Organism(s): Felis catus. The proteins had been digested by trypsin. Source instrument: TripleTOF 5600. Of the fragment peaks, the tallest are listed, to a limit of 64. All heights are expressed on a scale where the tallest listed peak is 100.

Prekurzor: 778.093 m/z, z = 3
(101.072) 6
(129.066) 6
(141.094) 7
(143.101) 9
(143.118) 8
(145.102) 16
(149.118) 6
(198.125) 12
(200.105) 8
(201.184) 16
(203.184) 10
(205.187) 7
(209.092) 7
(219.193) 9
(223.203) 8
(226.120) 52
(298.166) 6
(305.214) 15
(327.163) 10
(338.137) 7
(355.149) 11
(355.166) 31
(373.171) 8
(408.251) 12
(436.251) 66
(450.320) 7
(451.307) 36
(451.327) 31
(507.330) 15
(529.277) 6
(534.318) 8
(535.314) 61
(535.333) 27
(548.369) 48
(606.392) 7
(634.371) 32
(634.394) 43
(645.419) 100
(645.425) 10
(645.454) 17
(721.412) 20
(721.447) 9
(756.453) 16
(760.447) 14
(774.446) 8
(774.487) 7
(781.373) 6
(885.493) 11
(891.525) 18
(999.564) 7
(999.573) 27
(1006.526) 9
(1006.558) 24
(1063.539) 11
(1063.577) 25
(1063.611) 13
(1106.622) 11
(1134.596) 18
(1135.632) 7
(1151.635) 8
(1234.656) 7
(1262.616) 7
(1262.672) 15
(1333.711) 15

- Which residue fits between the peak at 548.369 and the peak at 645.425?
  Peak-to-peak difference 97.056; matches proline (P), residue mass 97.053.

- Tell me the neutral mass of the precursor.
  The expression (m/z − 1.00728) × 3 evaluates to 2331.257 Da.

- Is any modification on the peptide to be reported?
  Yes, modified as follows: an iTRAQ 8-plex tag on the N-terminus and an iTRAQ 8-plex tag on K17.

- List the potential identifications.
  [iTRAQ8plex]-MVVSGLDGAQAPQEPPK[iTRAQ8plex]
Confidence: 99%

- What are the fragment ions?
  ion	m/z
immonium Q	101.072
int. GA	129.066
int. PQ-CO	198.125
int. PQ	226.120
intact tag	305.214
int. SGLD	373.171
a1	408.251
b1	436.251
a2	507.330
b2	535.314
y2	548.369
a3	606.392
b3	634.394
y3	645.425
b4	721.412
y4-H2O	756.453
b5-H2O	760.447
y5-NH3	885.493
b6	891.525
y6	999.573
b7	1006.558
b8	1063.577
a9	1106.622
b9	1134.596
b10	1262.672
b11	1333.711